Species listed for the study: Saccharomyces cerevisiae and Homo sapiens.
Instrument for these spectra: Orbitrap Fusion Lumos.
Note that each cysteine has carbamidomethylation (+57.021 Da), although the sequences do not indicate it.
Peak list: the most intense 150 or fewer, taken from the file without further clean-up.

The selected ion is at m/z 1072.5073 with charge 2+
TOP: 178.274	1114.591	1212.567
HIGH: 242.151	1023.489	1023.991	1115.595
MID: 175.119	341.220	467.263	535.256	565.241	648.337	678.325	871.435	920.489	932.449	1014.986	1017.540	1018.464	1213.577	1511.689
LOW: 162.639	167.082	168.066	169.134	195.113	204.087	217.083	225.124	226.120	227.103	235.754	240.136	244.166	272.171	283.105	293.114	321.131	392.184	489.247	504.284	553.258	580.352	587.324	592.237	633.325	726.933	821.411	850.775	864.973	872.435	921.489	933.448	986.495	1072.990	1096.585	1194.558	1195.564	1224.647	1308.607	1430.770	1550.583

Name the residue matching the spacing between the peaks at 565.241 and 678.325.
For a gap of 113.084, the match is leucine or isoleucine (L/I), with residue mass 113.084.

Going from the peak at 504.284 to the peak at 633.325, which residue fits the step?
The interval measures 129.041 and matches glutamate (E), residue mass 129.043.

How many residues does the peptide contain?
A total of 20 residues.

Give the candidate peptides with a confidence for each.
LQVYEGGGQPPPQDLPGS[+79.9663]PK, 0.99

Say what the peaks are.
{"244.166": "y2", "565.241": "y5", "678.325": "y6", "1018.464": "y9", "1212.567": "y11", "1511.689": "y15", "242.151": "b2", "341.220": "b3", "504.284": "b4", "633.325": "b5", "932.449": "b9", "467.263": "y5-H3PO4", "580.352": "y6-H3PO4", "920.489": "y9-H3PO4", "1017.540": "y10-H3PO4", "1114.591": "y11-H3PO4", "1194.558": "y11-H2O", "225.124": "b2-NH3", "195.113": "internal-PP", "226.120": "internal-QP", "293.114": "internal-YE", "392.184": "internal-VYE", "535.256": "internal-PPPQD", "648.337": "internal-PPPQDL", "921.489": "y9-H3PO4 isotope", "933.448": "b9 isotope", "1115.595": "y11-H3PO4 isotope", "1195.564": "y11-H2O isotope", "1213.577": "y11 isotope"}

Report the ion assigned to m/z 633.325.
The peak at m/z 633.325 comes from b5, that is, the first 5 residues (LQVYE), charge 1+.

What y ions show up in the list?
y2, y5, y6, y9, y11 and y15.